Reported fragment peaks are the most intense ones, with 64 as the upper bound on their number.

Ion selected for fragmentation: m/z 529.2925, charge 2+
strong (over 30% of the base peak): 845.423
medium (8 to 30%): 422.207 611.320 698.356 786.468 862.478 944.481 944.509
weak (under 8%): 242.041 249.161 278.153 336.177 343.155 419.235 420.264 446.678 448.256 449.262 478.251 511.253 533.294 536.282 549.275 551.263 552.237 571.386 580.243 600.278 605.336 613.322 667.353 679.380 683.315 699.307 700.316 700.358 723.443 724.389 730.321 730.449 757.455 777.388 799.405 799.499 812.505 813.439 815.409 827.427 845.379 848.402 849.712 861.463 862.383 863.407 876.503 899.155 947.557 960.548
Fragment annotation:
278.153: y2
448.256: y4
511.253: internal FSYI
611.320: y5
698.356: y6
827.427: y7-H2O
845.423: y7
944.481: y8
Assignment: LVFSYIGMK
Estimated confidence: 99%
Alternative assignments: nothing close
Modifications: none
Formula: C51H80N10O12S
Error: +2.5 ppm
Bond coverage: 6 of 8
Neutral mass: 1056.570 Da
Cleavage: one end was not made by the enzyme

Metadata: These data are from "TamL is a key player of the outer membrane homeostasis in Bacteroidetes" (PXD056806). Source organism: Flavobacterium johnsoniae. Recorded for this sample: medium: CYE medium. Peptides were generated by digestion with trypsin. Spectra from timsTOF Pro.